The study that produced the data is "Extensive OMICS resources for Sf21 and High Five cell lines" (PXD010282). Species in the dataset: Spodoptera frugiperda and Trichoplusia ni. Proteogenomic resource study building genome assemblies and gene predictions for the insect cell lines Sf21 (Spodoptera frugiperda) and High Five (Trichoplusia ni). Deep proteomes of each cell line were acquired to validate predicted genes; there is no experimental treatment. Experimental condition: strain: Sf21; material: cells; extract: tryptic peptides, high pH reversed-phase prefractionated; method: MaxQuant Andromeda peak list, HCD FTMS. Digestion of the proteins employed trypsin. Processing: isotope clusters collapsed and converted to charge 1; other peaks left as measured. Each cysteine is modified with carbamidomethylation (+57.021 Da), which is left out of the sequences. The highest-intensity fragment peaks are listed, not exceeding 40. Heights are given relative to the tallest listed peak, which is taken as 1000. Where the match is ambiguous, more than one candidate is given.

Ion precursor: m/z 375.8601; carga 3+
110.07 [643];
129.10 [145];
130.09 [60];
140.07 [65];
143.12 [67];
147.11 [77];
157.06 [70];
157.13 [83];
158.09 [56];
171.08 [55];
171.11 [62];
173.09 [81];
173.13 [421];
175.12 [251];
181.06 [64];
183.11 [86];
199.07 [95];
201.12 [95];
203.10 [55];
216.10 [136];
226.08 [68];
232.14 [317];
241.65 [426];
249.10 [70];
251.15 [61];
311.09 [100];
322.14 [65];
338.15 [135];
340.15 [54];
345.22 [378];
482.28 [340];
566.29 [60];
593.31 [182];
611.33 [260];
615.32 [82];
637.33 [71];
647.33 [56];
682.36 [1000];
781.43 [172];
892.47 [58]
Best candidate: NETVAEHIGR, probability 0.95
Modified residues: none; Formula: C46H76N16O17; Theoretical neutral mass: 1124.5574 Da; Precursor error: +0.9 ppm; Explained intensity: 78%; Cleavages seen: 7 of 9; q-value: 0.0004; Precursor neutral mass: 1124.558 Da
Fragment assignments:
y6	682.36
immonium H	110.07
y4(2+)	241.65
int(TV-28)	173.13
y3	345.22
y4	482.28
y2	232.14
y5	611.33
y1	175.12
y5-18	593.31
y7	781.43
a2	216.10
int(AEH)	338.15
int(TV)	201.12
int(TV-18)	183.11
b2-18	226.08
int(VA-28)	143.12
int(VA)	171.11
int(HI)	251.15
y1-17	158.09